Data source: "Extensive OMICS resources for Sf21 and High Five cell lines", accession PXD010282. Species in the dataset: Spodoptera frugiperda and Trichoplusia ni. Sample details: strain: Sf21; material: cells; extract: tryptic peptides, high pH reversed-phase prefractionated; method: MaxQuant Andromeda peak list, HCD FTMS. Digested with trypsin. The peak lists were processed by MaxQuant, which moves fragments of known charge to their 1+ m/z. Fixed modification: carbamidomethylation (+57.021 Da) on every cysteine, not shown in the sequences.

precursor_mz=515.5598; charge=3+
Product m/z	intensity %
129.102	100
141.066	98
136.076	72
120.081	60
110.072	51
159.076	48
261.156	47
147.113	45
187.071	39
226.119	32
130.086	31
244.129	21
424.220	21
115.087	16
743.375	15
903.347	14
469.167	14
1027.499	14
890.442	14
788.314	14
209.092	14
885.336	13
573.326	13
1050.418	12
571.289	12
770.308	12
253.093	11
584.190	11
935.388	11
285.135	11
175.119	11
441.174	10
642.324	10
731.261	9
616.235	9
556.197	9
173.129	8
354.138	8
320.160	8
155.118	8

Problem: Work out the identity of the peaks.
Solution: 147.113 -> y1 +K, 261.156 -> y2 +N, 424.220 -> y3 +Y, 571.289 -> y4 +F, 642.324 -> y5 +A, 743.375 -> y6 +T, 890.442 -> y7 +F, 1027.499 -> y8 +H, 187.071 -> b2 +AD, 903.347 -> b8, 129.102 -> y1-H2O, 130.086 -> y1-NH3, 244.129 -> y2-NH3, 885.336 -> b8-H2O, 159.076 -> a2, 253.093 -> int. DH, 285.135 -> int. HF, 320.160 -> int. FTA, 469.167 -> int. DTDH, 110.072 -> imm. H, 120.081 -> imm. F, 136.076 -> imm. Y

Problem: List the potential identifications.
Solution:
1. ADDTDHFTAFYNK	very strong

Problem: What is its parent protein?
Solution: SFRICE_009943 (SFRICE_009943, A0A2H1VFZ5, Spodoptera frugiperda), residues 531 to 543 (shared; other genes: 1).

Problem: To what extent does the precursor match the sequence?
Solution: theoretical_mz=515.5599; error=-0.2 ppm.